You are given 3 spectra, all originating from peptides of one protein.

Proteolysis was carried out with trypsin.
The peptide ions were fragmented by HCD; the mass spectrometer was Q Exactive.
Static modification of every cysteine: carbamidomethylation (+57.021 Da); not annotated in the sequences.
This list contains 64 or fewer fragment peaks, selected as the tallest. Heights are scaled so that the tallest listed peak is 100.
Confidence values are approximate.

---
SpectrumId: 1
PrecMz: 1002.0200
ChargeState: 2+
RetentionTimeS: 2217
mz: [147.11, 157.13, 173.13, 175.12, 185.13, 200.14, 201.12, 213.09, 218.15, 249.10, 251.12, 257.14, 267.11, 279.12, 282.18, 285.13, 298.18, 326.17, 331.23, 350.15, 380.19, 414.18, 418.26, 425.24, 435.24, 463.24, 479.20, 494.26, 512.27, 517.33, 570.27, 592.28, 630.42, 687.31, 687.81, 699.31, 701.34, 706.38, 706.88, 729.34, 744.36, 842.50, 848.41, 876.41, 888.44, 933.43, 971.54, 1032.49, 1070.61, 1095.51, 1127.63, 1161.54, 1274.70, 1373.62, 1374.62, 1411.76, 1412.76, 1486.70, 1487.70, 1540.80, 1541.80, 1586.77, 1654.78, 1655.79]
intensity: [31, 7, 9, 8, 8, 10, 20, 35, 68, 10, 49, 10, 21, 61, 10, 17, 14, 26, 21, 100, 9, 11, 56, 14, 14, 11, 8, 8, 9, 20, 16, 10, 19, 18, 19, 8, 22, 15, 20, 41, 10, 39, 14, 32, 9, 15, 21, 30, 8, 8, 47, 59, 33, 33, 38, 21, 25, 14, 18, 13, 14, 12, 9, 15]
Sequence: MFAIEHFGVEPDIVSIAK
Match confidence: 0.99
Other contenders: none close
Peak annotations: 147.11 is y1, 157.13 is AI-CO internal, 185.13 is AI internal, 200.14 is y2-H2O, 201.12 is y2-NH3, 213.09 is PD internal, 218.15 is y2, 249.10 is EH-H2O internal, 251.12 is a2, 257.14 is HF-CO internal, 267.11 is EH internal, 279.12 is b2, 285.13 is HF internal, 326.17 is VEP internal, 331.23 is y3, 350.15 is b3, 380.19 is IEH internal, 414.18 is EHF internal, 418.26 is y4, 425.24 is PDIV internal, 435.24 is a4, 463.24 is b4, 512.27 is PDIVS internal, 517.33 is y5, 592.28 is b5, 630.42 is y6, 687.31 is b12++, 687.81 is b12++ 13C, 701.34 is a6, 706.38 is y13++, 706.88 is y13++ 13C, 729.34 is b6, 842.50 is y8, 848.41 is a7, 876.41 is b7, 933.43 is b8, 971.54 is y9, 1032.49 is b9, 1070.61 is y10, 1127.63 is y11, 1161.54 is b10, 1274.70 is y12, 1373.62 is b12, 1374.62 is b12 13C, 1411.76 is y13, 1412.76 is y13 13C, 1486.70 is b13, 1487.70 is b13 13C, 1540.80 is y14, 1541.80 is y14 13C, 1654.78 is b15-H2O, 1655.79 is b15-H2O 13C

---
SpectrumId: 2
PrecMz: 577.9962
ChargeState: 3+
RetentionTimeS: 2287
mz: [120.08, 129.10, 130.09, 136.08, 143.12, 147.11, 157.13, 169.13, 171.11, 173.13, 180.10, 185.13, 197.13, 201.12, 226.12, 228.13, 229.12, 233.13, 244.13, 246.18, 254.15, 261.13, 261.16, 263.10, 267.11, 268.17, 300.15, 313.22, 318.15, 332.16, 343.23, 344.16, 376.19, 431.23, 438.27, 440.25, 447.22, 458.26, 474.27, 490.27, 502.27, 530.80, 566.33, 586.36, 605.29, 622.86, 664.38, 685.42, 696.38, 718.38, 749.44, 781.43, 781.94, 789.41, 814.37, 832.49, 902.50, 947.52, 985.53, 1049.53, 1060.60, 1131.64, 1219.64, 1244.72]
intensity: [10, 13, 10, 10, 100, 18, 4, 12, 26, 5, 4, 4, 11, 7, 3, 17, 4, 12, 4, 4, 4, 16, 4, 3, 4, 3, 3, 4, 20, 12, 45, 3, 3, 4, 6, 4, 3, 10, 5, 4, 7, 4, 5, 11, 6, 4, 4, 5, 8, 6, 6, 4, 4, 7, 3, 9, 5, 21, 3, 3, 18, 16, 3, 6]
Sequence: GIGLM[Oxidation]LAIDFVKDPVK
Match confidence: 0.99
Other contenders: none close
Peak annotations: 120.08 is imm F, 129.10 is y1-H2O, 130.09 is y1-NH3, 143.12 is a2, 147.11 is y1, 157.13 is LA-CO internal, 169.13 is PV-CO internal, 171.11 is b2, 185.13 is LA internal, 197.13 is PV internal, 201.12 is ID-CO internal, 228.13 is b3, 229.12 is ID internal, 233.13 is LM[Oxidation]-CO internal, 244.13 is KD internal, 246.18 is y2, 261.13 is LM[Oxidation] internal, 263.10 is DF internal, 300.15 is AID internal, 318.15 is GLM[Oxidation] internal, 332.16 is M[Oxidation]LA internal, 343.23 is y3, 376.19 is IDF internal, 431.23 is IGLM[Oxidation] internal, 440.25 is y4-H2O, 447.22 is AIDF internal, 458.26 is y4, 490.27 is DFVK internal, 530.80 is y9++, 566.33 is y10++, 586.36 is y5, 622.86 is y11++, 664.38 is y12-CH4SO++, 685.42 is y6, 696.38 is y12++, 749.44 is y14-CH4SO++, 781.43 is y14++, 781.94 is y14++ 13C, 832.49 is y7, 947.52 is y8, 1060.60 is y9, 1131.64 is y10, 1244.72 is y11

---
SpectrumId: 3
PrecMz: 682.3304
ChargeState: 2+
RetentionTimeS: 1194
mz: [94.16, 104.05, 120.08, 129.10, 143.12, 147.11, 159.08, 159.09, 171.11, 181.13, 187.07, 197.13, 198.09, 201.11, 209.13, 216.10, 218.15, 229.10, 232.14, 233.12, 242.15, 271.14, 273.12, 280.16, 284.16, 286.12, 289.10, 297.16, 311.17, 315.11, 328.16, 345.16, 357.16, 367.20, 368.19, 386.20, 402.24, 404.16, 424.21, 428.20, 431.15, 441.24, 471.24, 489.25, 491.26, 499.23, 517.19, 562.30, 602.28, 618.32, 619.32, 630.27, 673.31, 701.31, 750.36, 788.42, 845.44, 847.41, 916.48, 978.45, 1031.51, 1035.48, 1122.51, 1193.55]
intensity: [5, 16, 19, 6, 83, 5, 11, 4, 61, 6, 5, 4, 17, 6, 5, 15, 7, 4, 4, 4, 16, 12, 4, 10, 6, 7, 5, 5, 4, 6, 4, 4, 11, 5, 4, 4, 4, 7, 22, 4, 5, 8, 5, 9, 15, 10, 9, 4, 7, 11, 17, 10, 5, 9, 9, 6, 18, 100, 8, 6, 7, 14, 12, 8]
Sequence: GIASGMPMGACLAK
Match confidence: 0.99
Other contenders: none close
Peak annotations: 104.05 is imm M, 129.10 is y1-H2O, 143.12 is a2, 147.11 is y1, 159.08 is AS internal, 171.11 is b2, 198.09 is ASG-H2O internal, 201.11 is MP-CO internal, 216.10 is ASG internal, 218.15 is y2, 229.10 is MP internal, 242.15 is b3, 286.12 is GMP internal, 289.10 is GAC internal, 311.17 is b4-H2O, 345.16 is ACL internal, 357.16 is PMGA internal, 368.19 is b5-H2O, 386.20 is b5, 424.21 is y8++, 491.26 is y4, 499.23 is b6-H2O, 517.19 is PMGAC internal, 562.30 is y5, 619.32 is y6, 630.27 is PMGACL internal, 750.36 is y7, 847.41 is y8, 978.45 is y9, 1035.48 is y10, 1122.51 is y11, 1193.55 is y12

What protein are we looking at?
4-aminobutyrate aminotransferase (COPRO5265_1072, B5Y9D6, Coprothermobacter proteolyticus).

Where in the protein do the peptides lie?
MFAIEHFGVEPDIVSIAK (269-286), GIASGMPMGACLAK (287-300), GIGLMLAIDFVKDPVK (366-381).

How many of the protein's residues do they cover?
They cover 48 of 440 residues (11%).